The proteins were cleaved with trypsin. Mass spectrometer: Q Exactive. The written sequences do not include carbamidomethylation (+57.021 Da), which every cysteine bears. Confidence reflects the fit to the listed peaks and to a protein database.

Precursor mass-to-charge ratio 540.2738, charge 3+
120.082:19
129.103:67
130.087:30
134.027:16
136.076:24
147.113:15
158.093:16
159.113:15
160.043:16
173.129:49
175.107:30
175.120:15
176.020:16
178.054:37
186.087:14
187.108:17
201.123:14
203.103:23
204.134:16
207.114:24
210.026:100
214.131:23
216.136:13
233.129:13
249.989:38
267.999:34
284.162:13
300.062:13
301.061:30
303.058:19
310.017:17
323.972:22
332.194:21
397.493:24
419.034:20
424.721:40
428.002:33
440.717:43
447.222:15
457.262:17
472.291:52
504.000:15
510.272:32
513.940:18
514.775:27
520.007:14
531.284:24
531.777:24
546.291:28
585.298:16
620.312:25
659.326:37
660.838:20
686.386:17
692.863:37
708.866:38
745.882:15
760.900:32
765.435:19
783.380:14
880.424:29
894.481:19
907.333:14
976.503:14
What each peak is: 175.120 y_1+ +R, 472.291 y_4+ +PLS, 686.386 y_6+ +DV, 659.326 y_11++, 708.866 y_12++ +V, 203.103 b_2+ +TT, 158.093 y_1-NH3+, 585.298 y_10-NH3++, 284.162 b_3-H2O+, 175.107 a_2+
Peptide: TTVMQEDKDVPLSR [90%]
Elemental formula: C67H115N19O25S
Precursor mass error: -2.3 ppm
Explained intensity: 16%
Bonds covered: 5 of 13
Observed mass: 1617.800 Da
Stretches of unproven order: M4-K8, D9-V10, P11-S13